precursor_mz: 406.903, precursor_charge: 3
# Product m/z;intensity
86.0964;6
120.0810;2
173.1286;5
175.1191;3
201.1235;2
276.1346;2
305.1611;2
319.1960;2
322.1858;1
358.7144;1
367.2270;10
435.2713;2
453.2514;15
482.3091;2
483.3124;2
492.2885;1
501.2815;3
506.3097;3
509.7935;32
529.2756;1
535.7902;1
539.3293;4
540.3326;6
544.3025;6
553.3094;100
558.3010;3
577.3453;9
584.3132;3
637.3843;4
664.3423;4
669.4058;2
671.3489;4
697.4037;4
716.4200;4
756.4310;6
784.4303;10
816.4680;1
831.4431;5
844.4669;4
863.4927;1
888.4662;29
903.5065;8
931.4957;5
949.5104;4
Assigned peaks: 175.1191 (y1) | 322.1858 (y2) | 435.2713 (y3) | 506.3097 (y4) | 577.3453 (y5) | 367.2270 (y6(2+)) | 453.2514 (y8(2+)) | 509.7935 (y9(2+)) | 553.3094 (y10(2+)) | 201.1235 (b2) | 784.4303 (b8) | 305.1611 (y2-NH3) | 716.4200 (y6-NH3) | 358.7144 (y6-NH3(2+)) | 831.4431 (y7-NH3) | 888.4662 (y8-NH3) | 501.2815 (y9-NH3(2+)) | 544.3025 (y10-H2O(2+)) | 173.1286 (a2) | 756.4310 (a8) | 86.0964 (L/I immonium) | 120.0810 (F immonium)
Leading candidate: ISLGDRAAIFR
Certainty: 99%
Modified residues: none | Theoretical neutral mass: 1217.6881 Da | Matched intensity: 78% | Bond coverage: 9 of 10 | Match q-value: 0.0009 | Taxon: Mus musculus | Observed mass: 1217.687 Da

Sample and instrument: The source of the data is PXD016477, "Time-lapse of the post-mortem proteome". The origin of the sample is Mus musculus. Protease for the digest: trypsin. Note that the instrument was Q Exactive.